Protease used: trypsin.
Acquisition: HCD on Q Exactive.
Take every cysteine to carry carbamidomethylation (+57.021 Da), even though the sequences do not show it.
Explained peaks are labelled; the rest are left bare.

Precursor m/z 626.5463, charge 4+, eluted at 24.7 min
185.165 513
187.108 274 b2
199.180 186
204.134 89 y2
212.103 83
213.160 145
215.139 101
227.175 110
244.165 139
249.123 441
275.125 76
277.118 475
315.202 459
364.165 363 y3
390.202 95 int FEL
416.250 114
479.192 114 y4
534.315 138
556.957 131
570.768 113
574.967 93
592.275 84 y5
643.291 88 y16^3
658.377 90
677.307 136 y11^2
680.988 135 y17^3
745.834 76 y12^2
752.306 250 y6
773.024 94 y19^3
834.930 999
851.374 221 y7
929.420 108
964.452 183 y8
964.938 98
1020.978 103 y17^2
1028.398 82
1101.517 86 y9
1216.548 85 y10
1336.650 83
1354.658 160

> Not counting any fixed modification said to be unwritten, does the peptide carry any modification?
Modifications to report: none.

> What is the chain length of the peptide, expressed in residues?
The peptide has 21 residues.

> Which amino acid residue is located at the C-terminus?
Lysine, i.e. K.

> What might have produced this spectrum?
SVFELATQHHHDHLVCLDCGK
Est. probability: 0.99

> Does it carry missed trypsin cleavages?
None present.

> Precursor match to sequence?
The computed m/z is 626.5456; the error is therefore +1.1 ppm.

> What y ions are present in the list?
y2, y3, y4, y5, y6, y7, y8, y9, y10, y11, y12, y16, y17 and y19.

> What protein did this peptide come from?
Ferric uptake regulation protein (fur, B6EHL8), residues 78 to 98.